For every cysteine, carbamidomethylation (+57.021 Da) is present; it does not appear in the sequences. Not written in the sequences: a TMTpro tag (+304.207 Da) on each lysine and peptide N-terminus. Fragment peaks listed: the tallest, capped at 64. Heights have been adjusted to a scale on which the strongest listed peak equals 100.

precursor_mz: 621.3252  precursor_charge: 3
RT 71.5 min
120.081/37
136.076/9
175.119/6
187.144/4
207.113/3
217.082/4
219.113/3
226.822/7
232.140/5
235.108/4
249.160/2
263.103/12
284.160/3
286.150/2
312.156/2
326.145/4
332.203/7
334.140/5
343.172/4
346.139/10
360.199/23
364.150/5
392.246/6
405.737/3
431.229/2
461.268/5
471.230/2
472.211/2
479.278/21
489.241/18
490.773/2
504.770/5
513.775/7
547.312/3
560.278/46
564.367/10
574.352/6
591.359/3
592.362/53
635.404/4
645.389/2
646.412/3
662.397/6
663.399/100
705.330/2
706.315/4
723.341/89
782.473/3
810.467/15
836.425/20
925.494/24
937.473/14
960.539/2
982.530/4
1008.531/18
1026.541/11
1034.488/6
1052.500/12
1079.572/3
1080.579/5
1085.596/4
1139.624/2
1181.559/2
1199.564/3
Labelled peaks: 663.399 = b4, 723.341 = y6, 592.362 = b3, 560.278 = y5, 120.081 = immonium F, 925.494 = b6, 360.199 = y3, 479.278 = b2, 836.425 = y7, 489.241 = y4, 1008.531 = b7-18, 810.467 = b5, 937.473 = y8, 263.103 = int FD, 1052.500 = y9, 1026.541 = b7, 346.139 = int FDT-18, 564.367 = a3, 136.076 = immonium Y, 175.119 = y1, 574.352 = b3-18, 392.246 = b1, 1034.488 = y9-18, 334.140 = int AFD, 364.150 = int FDT, 461.268 = b2-18, 635.404 = a4, 706.315 = y6-17, 343.172 = y3-17, 235.108 = int YA, 217.082 = int DT, 1199.564 = y10, 219.113 = int AF, 207.113 = int YA-28, 782.473 = a5, 472.211 = y4-17, 286.150 = y2-17, 705.330 = y6-18, 471.230 = y4-18, 645.389 = b4-18, 1139.624 = b8, 1181.559 = y10-18
Putative peptide: SSLAFDTLYAEGQR
Match confidence: 99%
Alternative assignments: n/a
PTMs: only the fixed ones; Bonds covered: 12 of 13; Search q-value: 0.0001; Observed mass: 1860.954 Da; Order not fixed by the main ion series: G12-Q13

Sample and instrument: Proteins were cut into peptides with trypsin. The measurements were made on Orbitrap Fusion Lumos.